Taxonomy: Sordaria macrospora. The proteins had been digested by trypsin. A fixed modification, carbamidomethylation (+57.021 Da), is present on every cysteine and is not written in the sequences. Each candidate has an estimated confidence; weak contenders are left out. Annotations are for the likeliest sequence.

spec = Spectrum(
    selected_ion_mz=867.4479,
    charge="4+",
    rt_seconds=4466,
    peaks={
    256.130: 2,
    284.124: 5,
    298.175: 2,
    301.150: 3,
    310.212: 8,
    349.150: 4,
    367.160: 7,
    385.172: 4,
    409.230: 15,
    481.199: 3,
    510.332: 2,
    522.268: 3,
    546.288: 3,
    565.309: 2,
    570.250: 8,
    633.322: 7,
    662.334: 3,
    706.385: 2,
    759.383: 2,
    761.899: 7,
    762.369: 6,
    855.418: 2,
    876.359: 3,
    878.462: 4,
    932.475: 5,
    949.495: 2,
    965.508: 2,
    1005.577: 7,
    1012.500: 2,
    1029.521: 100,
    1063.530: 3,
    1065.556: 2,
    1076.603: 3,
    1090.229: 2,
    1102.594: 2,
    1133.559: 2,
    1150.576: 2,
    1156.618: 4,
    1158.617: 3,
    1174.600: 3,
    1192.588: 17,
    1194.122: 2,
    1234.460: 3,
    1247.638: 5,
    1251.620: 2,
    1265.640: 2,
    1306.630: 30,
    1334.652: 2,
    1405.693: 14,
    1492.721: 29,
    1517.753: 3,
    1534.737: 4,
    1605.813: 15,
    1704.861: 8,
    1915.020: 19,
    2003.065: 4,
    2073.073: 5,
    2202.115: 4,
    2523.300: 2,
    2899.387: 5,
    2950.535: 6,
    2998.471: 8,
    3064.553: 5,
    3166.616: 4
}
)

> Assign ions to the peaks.
m/z 409.230: y3
m/z 546.288: y4
m/z 633.322: y5
m/z 762.369: y6
m/z 932.475: y8
m/z 1029.521: y9
m/z 1192.588: y10
m/z 1306.630: y11
m/z 1405.693: y12
m/z 1492.721: y13
m/z 1605.813: y14
m/z 1704.861: y15
m/z 1915.020: y17
m/z 2073.073: y19
m/z 2202.115: y20
m/z 2523.300: y23
m/z 2950.535: y28
m/z 3064.553: y29
m/z 1265.640: b13
m/z 1012.500: y9-NH3
m/z 949.495: y17-NH3^2
m/z 284.124: b3-H2O
m/z 385.172: b4-H2O
m/z 570.250: b6-H2O
m/z 855.418: b9-H2O
m/z 1063.530: b11-H2O
m/z 1247.638: b13-H2O
m/z 1534.737: b16-H2O
m/z 256.130: internal ASP
m/z 298.175: internal SPL
m/z 301.150: internal SVN
m/z 310.212: internal PLV

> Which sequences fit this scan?
EATTNATAIAHALEASPLVISVNYPGLESHPHR (almost certain, 99%)

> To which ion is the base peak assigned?
m/z 1029.521 = y9; the last 9 residues (PGLESHPHR), charge 1+.

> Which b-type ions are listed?
b13.

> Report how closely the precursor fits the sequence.
-0.5 ppm, based on a calculated m/z of 867.4483.

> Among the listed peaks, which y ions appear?
y3, y4, y5, y6, y8, y9, y10, y11, y12, y13, y14, y15, y17, y19, y20, y23, y28 and y29.